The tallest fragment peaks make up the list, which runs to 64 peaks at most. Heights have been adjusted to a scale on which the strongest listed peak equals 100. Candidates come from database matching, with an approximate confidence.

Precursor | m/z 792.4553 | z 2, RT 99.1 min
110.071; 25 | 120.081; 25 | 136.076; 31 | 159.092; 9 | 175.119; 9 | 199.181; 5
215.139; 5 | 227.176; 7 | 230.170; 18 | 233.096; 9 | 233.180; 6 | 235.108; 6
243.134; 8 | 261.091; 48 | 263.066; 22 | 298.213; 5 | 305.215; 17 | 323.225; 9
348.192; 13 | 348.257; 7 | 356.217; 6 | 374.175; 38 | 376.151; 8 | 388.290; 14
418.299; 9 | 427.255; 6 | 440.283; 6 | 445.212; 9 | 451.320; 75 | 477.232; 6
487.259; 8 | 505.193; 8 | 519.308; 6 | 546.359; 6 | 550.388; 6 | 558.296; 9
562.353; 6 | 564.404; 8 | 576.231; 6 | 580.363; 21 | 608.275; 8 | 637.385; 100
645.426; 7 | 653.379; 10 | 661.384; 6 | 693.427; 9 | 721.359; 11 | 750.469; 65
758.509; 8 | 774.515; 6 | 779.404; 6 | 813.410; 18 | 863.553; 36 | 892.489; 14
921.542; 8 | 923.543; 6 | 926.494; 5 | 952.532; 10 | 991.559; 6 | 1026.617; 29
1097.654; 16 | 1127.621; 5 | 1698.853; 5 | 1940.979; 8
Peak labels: 136.076 -> imm(Y), 199.181 -> internal LL-CO, 215.139 -> internal EL-CO, 227.176 -> internal LL, 233.096 -> a2, 235.108 -> internal AY, 243.134 -> internal EL, 261.091 -> b2, 298.213 -> internal LLA, 305.215 -> tag ion, 348.192 -> internal LAY, 356.217 -> internal ELL, 374.175 -> b3, 427.255 -> internal ELLA, 451.320 -> y1, 487.259 -> b4, 558.296 -> b5, 562.353 -> y2-H2O, 580.363 -> y2, 637.385 -> y3, 721.359 -> b6, 750.469 -> y4, 863.553 -> y5, 1026.617 -> y6, 1097.654 -> y7
Call: MELLAYLLGEK(tmtpro) - 99%
Mods: a TMTpro tag on K11
Elemental formula: C67[13C]7H123N13[15N]2O20S
Share of listed intensity explained: 61%
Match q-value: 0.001
From protein: Glutathione S-transferase kappa 1 (Gstk1, P24473)
Protein's organism: Rattus norvegicus
Neutral mass: 1582.896 Da
Residues the ladder does not order: M1-E2

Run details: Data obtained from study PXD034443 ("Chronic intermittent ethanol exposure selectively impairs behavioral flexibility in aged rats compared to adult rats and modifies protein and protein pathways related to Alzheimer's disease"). The origin of the sample is Rattus norvegicus. The sample: material: hippocampus; time: young adult (8 weeks old at start); tmt mix: ethanol gavage and water gavage rats; fraction: 13. Protease: trypsin. The instrument used was Q Exactive HF.